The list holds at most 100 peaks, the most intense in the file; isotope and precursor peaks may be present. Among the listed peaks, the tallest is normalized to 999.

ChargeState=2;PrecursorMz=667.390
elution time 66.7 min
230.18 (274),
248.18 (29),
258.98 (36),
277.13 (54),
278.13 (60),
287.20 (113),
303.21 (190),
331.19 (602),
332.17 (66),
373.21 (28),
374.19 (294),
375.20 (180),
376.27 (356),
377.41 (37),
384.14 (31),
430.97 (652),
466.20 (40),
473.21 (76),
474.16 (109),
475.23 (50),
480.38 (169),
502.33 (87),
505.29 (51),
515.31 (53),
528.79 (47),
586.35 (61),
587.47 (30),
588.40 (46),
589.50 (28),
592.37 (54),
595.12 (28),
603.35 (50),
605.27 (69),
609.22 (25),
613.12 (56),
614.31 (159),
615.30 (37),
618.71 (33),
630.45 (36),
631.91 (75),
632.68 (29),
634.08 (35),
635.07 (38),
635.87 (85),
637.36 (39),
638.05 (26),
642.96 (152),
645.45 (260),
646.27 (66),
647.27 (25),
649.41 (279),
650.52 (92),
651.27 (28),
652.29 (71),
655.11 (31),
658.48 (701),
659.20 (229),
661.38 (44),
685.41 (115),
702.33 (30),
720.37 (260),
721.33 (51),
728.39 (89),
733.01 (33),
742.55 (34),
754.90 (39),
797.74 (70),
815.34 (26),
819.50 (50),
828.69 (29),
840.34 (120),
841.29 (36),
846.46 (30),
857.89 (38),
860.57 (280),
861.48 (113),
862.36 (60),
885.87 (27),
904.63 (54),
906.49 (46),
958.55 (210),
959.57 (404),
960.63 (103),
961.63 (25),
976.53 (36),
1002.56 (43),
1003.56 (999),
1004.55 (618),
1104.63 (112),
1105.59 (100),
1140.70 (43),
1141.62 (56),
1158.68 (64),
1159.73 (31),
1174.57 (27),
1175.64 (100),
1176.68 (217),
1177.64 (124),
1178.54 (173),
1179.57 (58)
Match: [TMT6plex]-TPSVAGSEK[TMT6plex] (prob. 0.99)
Mods: a TMT 6/10/11-plex tag on the N-terminus and a TMT 6/10/11-plex tag on K9
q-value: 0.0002
Source protein: Junctional cadherin 5-associated protein (JCAD, Q9P266)
Protein's organism: Homo sapiens
Residues the ladder does not order: none
Ion assignments:
| m/z | ion |
|---|---|
| 303.21 | a1 |
| 331.19 | b1 |
| 376.27 | y1 |
| 377.41 | y1 isotope |
| 502.33 | y8^2 |
| 505.29 | y2 |
| 515.31 | b3 |
| 586.35 | a4 |
| 592.37 | y3 |
| 614.31 | b4 |
| 615.30 | b4 isotope |
| 649.41 | y4 |
| 650.52 | y4 isotope |
| 658.48 | precursor-H2O^2 |
| 685.41 | b5 |
| 702.33 | y5-H2O |
| 720.37 | y5 |
| 721.33 | y5 isotope |
| 742.55 | b6 |
| 819.50 | y6 |
| 906.49 | y7 |
| 958.55 | b8 |
| 1003.56 | y8 |
| 1004.55 | y8 isotope |

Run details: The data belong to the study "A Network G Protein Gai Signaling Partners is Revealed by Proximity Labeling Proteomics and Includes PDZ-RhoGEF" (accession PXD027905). Sample source (organism): Homo sapiens. The digest was prepared with trypsin. Peptides were fragmented with CID and the spectra were recorded on Orbitrap Fusion. Fragment masses are of low resolution, good to about 0.5 m/z.